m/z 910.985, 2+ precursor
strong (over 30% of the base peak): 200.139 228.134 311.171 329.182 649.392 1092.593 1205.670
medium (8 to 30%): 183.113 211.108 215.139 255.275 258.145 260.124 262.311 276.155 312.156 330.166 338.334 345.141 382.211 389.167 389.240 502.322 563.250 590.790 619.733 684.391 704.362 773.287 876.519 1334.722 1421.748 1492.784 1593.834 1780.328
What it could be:
- NLTASEITDQVFLLEK | 0.99
Modifications: none; Formula: C81H133N19O28; Monoisotopic mass: 1819.9567 Da; Intensity explained: 83%; Source protein: Probable dual-specificity RNA methyltransferase RlmN (rlmN, Q8KD71); Organism: Chlorobaculum tepidum; Stretches of unproven order: N1-L2, T8-D9, Q10-V11, E15-K16
Peaks accounted for: 276.16 = y2, 389.24 = y3, 502.32 = y4, 649.39 = y5, 876.52 = y7, 1092.59 = y9, 1205.67 = y10, 1334.72 = y11, 1421.75 = y12, 1492.78 = y13, 1593.83 = y14, 228.13 = b2, 329.18 = b3, 258.15 = y2-H2O, 211.11 = b2-NH3, 311.17 = b3-H2O, 312.16 = b3-NH3, 382.21 = b4-H2O, 200.14 = a2, 215.14 = internal LT, 260.12 = internal TAS, 330.17 = internal SEI, 345.14 = internal TDQ, 389.17 = internal TASE

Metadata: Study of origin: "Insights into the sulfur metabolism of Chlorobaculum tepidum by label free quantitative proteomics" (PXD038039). organism=Chlorobaculum tepidum TLS. Sample conditions: material: whole cell lysate; time: 40 hours post incubation. Proteins were proteolysed with trypsin. Acquired with HCD fragmentation.